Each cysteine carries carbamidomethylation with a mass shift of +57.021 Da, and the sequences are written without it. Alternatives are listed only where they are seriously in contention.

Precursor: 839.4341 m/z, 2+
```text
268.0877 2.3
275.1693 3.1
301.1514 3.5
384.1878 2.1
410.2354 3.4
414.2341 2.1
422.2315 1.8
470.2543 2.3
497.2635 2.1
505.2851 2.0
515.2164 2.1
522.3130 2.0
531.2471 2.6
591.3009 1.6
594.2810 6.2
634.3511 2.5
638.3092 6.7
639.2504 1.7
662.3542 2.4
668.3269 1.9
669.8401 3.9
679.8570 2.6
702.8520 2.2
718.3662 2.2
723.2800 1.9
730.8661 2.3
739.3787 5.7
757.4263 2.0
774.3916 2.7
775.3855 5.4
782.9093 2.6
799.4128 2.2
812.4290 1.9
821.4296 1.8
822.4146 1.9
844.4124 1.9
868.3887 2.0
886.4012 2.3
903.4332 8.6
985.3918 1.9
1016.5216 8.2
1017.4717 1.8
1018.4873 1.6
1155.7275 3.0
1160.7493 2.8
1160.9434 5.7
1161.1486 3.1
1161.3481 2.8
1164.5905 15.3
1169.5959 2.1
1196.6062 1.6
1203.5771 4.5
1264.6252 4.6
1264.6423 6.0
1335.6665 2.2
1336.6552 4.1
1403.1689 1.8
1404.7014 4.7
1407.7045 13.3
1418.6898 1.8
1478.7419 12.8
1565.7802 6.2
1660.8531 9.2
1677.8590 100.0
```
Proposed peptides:
- ISAAATFIQHESFQK (confident)
Calculated monoisotopic mass: 1676.8522 Da; Bond coverage: 10 of 14; Protein: Plakophilin-2 (Pkp2, Q9CQ73); Protein positions: 328-342; Organism: Mus musculus
Fragment annotation:
ion	m/z
prec	1677.8590
y7	903.4332
y8	1016.5216
y5	638.3092
y13++	739.3787
y6	775.3855
y10	1264.6252
y2	275.1693
y14-NH3++	774.3916
a7	634.3511
b7	662.3542
y7-NH3	886.4012
y13-NH3++	730.8661
y11	1335.6665
b11	1169.5959
b5	414.2341
b6-H2O	497.2635
b8-H2O	757.4263
y11++	668.3269
y3	422.2315

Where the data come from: The sample derives from Mus musculus. The proteins had been digested by trypsin. Data were collected on timsTOF Pro. Peaks come from MaxQuant's processed lists, in which most multiply charged fragments are given as 1+.